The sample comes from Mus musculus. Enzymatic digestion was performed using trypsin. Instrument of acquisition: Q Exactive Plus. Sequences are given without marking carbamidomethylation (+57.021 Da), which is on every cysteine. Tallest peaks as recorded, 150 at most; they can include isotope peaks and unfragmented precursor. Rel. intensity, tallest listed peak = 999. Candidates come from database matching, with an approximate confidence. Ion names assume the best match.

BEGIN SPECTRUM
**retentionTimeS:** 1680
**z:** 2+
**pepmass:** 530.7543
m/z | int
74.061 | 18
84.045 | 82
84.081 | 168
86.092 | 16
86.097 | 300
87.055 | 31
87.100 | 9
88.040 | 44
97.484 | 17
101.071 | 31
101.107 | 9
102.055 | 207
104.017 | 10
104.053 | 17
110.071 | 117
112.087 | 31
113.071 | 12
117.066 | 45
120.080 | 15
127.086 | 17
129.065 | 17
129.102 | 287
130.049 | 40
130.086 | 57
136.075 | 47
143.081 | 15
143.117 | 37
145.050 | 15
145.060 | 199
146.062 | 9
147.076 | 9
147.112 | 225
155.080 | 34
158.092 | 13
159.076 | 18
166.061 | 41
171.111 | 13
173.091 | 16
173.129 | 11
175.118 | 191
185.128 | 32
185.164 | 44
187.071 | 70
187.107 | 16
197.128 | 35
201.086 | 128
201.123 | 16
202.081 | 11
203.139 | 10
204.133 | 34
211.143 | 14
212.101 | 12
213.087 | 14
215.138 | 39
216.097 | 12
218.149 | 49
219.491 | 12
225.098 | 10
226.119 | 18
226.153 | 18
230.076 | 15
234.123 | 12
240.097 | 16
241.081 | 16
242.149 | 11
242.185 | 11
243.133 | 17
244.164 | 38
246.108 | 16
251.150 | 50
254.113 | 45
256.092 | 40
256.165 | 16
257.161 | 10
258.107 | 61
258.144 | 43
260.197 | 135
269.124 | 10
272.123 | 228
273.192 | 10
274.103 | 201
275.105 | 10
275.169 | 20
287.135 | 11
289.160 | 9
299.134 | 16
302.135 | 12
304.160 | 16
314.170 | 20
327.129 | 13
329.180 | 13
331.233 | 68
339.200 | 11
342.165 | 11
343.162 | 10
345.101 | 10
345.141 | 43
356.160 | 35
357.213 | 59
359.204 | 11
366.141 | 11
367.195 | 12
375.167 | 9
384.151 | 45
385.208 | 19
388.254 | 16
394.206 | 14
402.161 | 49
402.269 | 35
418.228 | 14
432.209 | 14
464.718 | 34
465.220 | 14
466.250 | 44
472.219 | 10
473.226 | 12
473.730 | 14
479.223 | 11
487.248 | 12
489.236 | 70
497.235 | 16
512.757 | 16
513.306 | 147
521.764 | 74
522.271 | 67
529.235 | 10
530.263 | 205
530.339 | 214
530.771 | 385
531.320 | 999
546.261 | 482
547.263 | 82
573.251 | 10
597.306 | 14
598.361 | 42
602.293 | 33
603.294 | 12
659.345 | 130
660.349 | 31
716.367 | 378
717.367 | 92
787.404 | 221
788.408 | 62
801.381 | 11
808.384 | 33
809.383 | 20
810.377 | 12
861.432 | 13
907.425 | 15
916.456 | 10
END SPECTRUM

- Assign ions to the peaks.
  175.118 y1, 304.160 y2, 489.236 y4, 546.261 y5, 659.345 y6, 716.367 y7, 787.404 y8, 394.206 y8++, 145.060 b2, 274.103 b3, 345.141 b4, 402.161 b5, 158.092 y1-NH3, 287.135 y2-NH3, 472.219 y4-NH3, 256.092 b3-H2O, 327.129 b4-H2O, 384.151 b5-H2O, 497.235 b6-H2O, 117.066 a2, 246.108 a3, 129.065 internal AG, 143.117 internal GL-CO, 159.076 internal GE-CO, 171.111 internal GL, 173.091 internal EA-CO, 187.071 internal GE, 201.086 internal EA, 240.097 internal QE-H2O, 242.149 internal AGL, 258.107 internal QE, 84.045 immonium E-H2O, 86.097 immonium L/I, 101.071 immonium Q, 102.055 immonium E, 112.087 immonium R-NH3, 87.100 immonium L/I isotope, 146.062 b2 isotope, 275.105 b3 isotope, 547.263 y5 isotope, 660.349 y6 isotope, 717.367 y7 isotope, 788.408 y8 isotope

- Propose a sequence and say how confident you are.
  {"SGEAGLGGQER": "almost certain"}